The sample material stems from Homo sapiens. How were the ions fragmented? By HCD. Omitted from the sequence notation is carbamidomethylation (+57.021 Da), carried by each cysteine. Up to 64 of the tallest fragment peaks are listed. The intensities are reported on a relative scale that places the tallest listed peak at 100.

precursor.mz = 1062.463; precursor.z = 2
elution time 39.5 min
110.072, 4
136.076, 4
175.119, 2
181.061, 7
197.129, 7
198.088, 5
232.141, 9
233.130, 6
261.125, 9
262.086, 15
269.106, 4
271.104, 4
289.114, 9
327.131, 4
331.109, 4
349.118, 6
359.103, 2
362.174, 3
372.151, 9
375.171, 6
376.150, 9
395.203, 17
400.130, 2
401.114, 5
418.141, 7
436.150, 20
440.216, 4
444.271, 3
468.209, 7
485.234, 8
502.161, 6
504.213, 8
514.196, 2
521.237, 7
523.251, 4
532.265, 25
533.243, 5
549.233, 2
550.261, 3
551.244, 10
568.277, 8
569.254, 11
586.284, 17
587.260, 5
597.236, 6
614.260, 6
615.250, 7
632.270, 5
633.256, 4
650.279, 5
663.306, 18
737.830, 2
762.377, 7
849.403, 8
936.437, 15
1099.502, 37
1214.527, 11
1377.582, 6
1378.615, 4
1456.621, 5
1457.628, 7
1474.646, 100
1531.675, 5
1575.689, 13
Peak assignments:
* 175.119 = y1
* 232.141 = y2
* 395.203 = y3
* 532.265 = y4
* 663.306 = y5
* 762.377 = y6
* 849.403 = y7
* 936.437 = y8
* 1099.502 = y9
* 550.261 = y9(2+)
* 1214.527 = y10
* 1377.582 = y11
* 1474.646 = y12
* 737.830 = y12(2+)
* 1575.689 = y13
* 289.114 = b3
* 436.150 = b4
* 549.233 = b5
* 650.279 = b6
* 1456.621 = y12-H2O
* 1457.628 = y12-NH3
* 271.104 = b3-H2O
* 372.151 = b4-CH4SO
* 418.141 = b4-H2O
* 485.234 = b5-CH4SO
* 586.284 = b6-CH4SO
* 632.270 = b6-H2O
* 633.256 = b6-NH3
* 521.237 = a5
* 233.130 = int M[Oxidation]L-CO
* 261.125 = int M[Oxidation]L
* 262.086 = int NM[Oxidation]
* 269.106 = int MH
* 331.109 = int SNM[Oxidation]-H2O
* 349.118 = int SNM[Oxidation]
* 362.174 = int M[Oxidation]LT
* 375.171 = int NM[Oxidation]L
* 376.150 = int PYD
* 110.072 = immonium H
* 136.076 = immonium Y
Ranked matches:
* SSNM[Oxidation]LTPYDYSSVMHYGR: 0.99
Mods: oxidation on M4; Elemental formula: C91H134N24O31S2; Calculated monoisotopic mass: 2122.9088 Da; Explained intensity: 77%; Protein: Astacin-like metalloendopeptidase (ASTL, Q6HA08); Observed mass: 2122.911 Da